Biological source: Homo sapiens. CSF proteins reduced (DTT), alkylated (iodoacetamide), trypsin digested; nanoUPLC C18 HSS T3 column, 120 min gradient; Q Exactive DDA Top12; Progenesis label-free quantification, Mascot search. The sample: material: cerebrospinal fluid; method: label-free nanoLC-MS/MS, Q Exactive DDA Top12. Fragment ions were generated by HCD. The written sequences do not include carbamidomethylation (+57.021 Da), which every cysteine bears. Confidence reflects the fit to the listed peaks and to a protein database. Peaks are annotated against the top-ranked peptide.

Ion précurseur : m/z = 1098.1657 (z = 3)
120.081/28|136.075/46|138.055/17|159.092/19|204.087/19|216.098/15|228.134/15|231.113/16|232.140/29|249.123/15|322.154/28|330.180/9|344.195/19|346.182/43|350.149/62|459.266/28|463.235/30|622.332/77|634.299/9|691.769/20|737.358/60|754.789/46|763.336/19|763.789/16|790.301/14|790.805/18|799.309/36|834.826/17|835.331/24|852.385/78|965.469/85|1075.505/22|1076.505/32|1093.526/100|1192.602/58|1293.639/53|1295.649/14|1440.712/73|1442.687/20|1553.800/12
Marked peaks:
232.140	y2
346.182	y3
459.266	y4
622.332	y5
737.358	y6
852.385	y7
965.469	y8
1093.526	y9
1192.602	y10
1293.639	y11
1440.712	y12
1553.800	y13
350.149	b2
463.235	b3
634.299	b5
763.336	b6
1075.505	y9-H2O
1076.505	y9-NH3
322.154	a2
216.098	SQ internal
228.134	VQ internal
231.113	FT-H2O internal
249.123	FT internal
120.081	Imm-F
136.075	Imm-Y
159.092	Imm-W
Suggested sequence: YWLGNECSQDESGAAAIFTVQLDDYLNGR (99%)
Chemical formula: C143H210N38O50S
Precursor error: -0.8 ppm
Taxon: Homo sapiens